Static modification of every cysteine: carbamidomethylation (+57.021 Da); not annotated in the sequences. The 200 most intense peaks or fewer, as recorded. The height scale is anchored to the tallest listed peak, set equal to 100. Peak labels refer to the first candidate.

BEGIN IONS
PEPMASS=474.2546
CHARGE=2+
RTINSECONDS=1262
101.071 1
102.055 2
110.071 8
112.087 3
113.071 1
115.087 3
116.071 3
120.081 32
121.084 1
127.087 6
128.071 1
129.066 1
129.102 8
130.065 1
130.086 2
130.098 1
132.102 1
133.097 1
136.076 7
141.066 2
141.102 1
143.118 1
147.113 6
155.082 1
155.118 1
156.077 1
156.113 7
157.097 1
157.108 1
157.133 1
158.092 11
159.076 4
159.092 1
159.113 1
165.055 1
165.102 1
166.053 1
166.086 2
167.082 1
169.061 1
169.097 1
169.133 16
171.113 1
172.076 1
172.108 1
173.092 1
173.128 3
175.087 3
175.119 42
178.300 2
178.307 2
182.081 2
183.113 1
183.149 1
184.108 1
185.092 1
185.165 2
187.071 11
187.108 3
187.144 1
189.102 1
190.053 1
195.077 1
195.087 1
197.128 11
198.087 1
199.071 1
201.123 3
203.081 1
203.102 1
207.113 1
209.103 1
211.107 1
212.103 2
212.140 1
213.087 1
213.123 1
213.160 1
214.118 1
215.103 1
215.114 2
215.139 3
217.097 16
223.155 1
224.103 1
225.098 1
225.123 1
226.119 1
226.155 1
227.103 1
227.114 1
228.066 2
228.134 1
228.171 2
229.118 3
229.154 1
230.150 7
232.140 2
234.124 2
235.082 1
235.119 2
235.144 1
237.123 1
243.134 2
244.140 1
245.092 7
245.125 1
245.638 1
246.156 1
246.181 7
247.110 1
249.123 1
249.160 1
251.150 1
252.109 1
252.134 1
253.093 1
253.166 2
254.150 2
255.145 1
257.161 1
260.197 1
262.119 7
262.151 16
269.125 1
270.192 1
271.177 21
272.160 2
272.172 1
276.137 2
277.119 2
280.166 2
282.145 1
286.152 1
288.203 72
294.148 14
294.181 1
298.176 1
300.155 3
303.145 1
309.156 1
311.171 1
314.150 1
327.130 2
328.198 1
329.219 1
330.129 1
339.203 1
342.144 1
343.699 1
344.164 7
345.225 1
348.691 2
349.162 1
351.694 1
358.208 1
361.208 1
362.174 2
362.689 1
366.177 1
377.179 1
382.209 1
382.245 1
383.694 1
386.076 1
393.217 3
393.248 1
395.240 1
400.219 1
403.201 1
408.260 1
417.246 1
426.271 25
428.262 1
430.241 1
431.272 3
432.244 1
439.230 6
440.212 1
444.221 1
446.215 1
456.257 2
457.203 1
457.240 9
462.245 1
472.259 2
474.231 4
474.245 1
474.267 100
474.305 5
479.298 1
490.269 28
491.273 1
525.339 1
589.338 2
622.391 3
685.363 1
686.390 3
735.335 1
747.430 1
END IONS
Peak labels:
147.113  y1
294.148  y2
393.217  y3
490.269  y4
245.638  y4(2+)
589.338  y5
686.390  y6
343.699  y6(2+)
262.119  b2
129.102  y1-H2O
130.086  y1-NH3
230.150  y2-CH4SO
276.137  y2-H2O
277.119  y2-NH3
329.219  y3-CH4SO
426.271  y4-CH4SO
472.259  y4-H2O
237.123  y4-NH3(2+)
525.339  y5-CH4SO
622.391  y6-CH4SO
245.092  b2-NH3
342.144  b3-NH3
234.124  a2
120.081  F immonium
121.084  F immonium iso1
491.273  y4 iso1
Leading candidate: FNPVPVM(ox)K
Probability correct: 0.99
Other possibilities: nothing close
Mods: oxidation on M7 | Monoisotopic mass: 946.4946 Da | Error: +0.0 ppm | Share of listed intensity explained: 22% | Cleavages seen: 6 of 7 | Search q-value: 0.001 | Protein: 3-hydroxyacyl-CoA dehydrogenase (O3P69_016416, A0AAW0TFN9) | Taxon: Scylla paramamosain | Neutral mass: 946.495 Da | Cleavage: one end was not made by the enzyme | Residues the ladder does not order: F1-N2

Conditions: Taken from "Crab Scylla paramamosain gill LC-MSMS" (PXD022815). The sample is from Scylla paramamosain. The digestion used trypsin. Fragmentation: HCD; instrument: Orbitrap Fusion Lumos.